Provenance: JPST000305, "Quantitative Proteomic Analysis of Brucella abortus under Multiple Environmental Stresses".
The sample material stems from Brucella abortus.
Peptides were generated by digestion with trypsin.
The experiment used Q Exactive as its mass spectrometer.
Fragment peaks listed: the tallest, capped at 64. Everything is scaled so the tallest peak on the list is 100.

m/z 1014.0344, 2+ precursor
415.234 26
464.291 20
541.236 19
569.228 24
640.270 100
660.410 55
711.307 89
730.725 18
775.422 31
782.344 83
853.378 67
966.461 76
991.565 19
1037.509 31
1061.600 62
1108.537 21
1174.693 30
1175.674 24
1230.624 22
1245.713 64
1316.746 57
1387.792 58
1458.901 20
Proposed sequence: STQDHAAAAIAATGTPVFAVK, probability 99%
Mods: none
Mass error: +2.9 ppm
Share of listed intensity explained: 87%
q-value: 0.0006
Protein's organism: Brucella abortus
Neutral mass: 2026.054 Da
Peptide ends: one end was not made by the enzyme
Assigned peaks: {"464.29": "y4", "660.41": "y6", "1061.60": "y11", "1174.69": "y12", "1245.71": "y13", "1316.75": "y14", "1387.79": "y15", "569.23": "b5", "640.27": "b6", "711.31": "b7", "782.34": "b8", "853.38": "b9", "966.46": "b10", "1037.51": "b11", "1108.54": "b12", "541.24": "a5", "415.23": "internal PVFA"}